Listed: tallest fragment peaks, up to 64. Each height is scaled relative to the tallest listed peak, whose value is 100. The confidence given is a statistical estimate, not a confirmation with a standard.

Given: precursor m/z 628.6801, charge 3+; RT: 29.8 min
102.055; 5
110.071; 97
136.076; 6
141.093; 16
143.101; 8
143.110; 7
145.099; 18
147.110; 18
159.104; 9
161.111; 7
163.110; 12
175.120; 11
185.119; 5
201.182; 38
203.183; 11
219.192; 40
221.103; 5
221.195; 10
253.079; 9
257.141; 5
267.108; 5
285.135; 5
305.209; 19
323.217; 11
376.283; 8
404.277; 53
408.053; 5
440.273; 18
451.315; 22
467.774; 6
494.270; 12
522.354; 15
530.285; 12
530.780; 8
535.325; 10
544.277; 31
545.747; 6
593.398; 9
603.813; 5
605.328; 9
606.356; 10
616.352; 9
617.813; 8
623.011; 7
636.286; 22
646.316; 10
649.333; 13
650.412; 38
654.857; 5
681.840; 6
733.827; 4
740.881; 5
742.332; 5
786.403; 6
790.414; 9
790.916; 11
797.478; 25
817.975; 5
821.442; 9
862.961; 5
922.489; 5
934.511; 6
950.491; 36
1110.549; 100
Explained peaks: 451.32 is y1 | 522.35 is y2 | 593.40 is y3 | 650.41 is y4 | 797.48 is y5 | 467.77 is y6 2+ | 740.88 is y11 2+ | 404.28 is b1 | 535.33 is b2 | 606.36 is b3 | 821.44 is b5 | 950.49 is b6 | 544.28 is b7 2+ | 617.81 is b8 2+ | 646.32 is b9 2+ | 681.84 is b10 2+ | 376.28 is a1 | 922.49 is a6 | 623.01 is precursor-NH3 3+ | 257.14 is internal-HF-CO | 267.11 is internal-EH | 285.14 is internal-HF | 102.06 is Imm-E | 110.07 is Imm-H | 305.21 is cleaved tag
Proposed peptide: (itraq8)-VMASQEHFGAAK(itraq8)
Match probability: 99%
PTMs: an iTRAQ 8-plex tag on the N-terminus and an iTRAQ 8-plex tag on K12; Formula: C69[13C]14H134N22[15N]2O23S; Calculated monoisotopic mass: 1883.0185 Da; Share of listed intensity explained: 47%; Cleavages seen: 10 of 11; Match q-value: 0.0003; Protein: Apoptosis-inducing factor 3 (C7M84_023472, A0A423U3R0); Species: Penaeus vannamei; Neutral mass: 1883.018 Da; Order not shown by the fragments: S4-Q5

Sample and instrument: Biological source: Penaeus vannamei. Digestion of the proteins employed trypsin. Data were collected on Q Exactive HF.